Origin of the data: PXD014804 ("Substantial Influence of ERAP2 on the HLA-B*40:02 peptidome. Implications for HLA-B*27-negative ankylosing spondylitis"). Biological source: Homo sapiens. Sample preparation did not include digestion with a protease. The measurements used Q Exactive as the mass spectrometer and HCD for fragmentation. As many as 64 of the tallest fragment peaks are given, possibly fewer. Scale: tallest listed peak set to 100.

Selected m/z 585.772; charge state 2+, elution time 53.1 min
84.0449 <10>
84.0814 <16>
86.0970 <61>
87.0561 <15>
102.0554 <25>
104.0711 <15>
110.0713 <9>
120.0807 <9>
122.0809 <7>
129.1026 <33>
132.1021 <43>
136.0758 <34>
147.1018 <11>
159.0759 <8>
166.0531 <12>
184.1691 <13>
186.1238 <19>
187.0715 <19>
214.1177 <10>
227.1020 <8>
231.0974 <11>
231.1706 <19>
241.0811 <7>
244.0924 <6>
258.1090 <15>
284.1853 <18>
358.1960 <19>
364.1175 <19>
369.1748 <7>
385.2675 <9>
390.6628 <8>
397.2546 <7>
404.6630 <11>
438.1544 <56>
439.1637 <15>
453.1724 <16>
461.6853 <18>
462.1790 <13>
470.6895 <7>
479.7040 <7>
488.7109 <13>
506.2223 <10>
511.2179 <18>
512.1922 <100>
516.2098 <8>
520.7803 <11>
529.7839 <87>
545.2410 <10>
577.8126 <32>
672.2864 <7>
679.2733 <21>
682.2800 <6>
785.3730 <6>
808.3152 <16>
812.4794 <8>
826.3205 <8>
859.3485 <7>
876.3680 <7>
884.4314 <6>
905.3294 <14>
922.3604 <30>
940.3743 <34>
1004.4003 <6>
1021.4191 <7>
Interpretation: EEKM[Oxidation]YENVL
Confidence: 90%
Lower-ranked matches: none
Elemental formula: C50H79N11O19S | Theoretical neutral mass: 1169.5274 Da | Intensity explained: 38% | Bond coverage: 2 of 8 | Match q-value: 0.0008 | Measured neutral mass: 1169.529 Da | Stretches of unproven order: E1-N7
Annotated peaks:
| m/z | ion |
|---|---|
| 84.04 | imm. E-H2O |
| 84.08 | imm. K-NH3 |
| 86.10 | imm. L/I |
| 87.06 | imm. N |
| 102.06 | a(1) |
| 132.10 | y(1) |
| 136.08 | imm. Y |
| 231.10 | a(2) |
| 231.17 | y(2) |
| 241.08 | b(2)-H2O |
| 369.17 | b(3)-H2O |
| 404.66 | b(6)-H2O²⁺ |
| 461.69 | b(7)-H2O²⁺ |
| 462.18 | b(7)-NH3²⁺ |
| 470.69 | b(7)²⁺ |
| 506.22 | int. YENV |
| 511.22 | b(8)-H2O²⁺ |
| 516.21 | b(4)-H2O |
| 679.27 | b(5)-H2O |
| 808.32 | b(6)-H2O |
| 922.36 | b(7)-H2O |
| 940.37 | b(7) |